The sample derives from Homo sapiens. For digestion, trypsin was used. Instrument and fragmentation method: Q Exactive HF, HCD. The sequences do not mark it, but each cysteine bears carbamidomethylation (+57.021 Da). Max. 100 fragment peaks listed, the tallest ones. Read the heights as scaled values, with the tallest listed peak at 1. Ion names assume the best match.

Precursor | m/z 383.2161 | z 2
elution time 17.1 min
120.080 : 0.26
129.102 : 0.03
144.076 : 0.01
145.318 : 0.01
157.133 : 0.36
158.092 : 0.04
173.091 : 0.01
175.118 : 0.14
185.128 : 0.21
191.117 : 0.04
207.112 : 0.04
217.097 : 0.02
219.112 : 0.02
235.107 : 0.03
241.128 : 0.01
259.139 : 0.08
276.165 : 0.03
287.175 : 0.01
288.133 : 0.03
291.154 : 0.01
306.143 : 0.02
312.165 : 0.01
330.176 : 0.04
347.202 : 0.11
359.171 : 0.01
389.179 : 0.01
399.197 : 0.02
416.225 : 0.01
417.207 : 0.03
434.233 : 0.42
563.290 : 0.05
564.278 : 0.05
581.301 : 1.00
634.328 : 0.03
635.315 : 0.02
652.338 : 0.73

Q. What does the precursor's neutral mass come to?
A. First m/z − 1.00728, then × 2: 764.418 Da.

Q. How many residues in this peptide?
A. Length: 7 residues.

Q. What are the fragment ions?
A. 175.118 y1, 276.165 y2, 347.202 y3, 434.233 y4, 581.301 y5, 291.154 y5 2+, 652.338 y6, 185.128 b2, 158.092 y1-NH3, 259.139 y2-NH3, 330.176 y3-NH3, 416.225 y4-H2O, 417.207 y4-NH3, 563.290 y5-H2O, 564.278 y5-NH3, 634.328 y6-H2O, 635.315 y6-NH3, 157.133 a2, 173.091 internal AT, 191.117 internal AF-CO, 207.112 internal FS-CO, 217.097 internal FS-H2O, 219.112 internal AF, 235.107 internal FS, 288.133 internal AFS-H2O, 306.143 internal AFS, 120.080 imm F

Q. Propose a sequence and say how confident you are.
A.
1. IAFSATR (confident, 99%)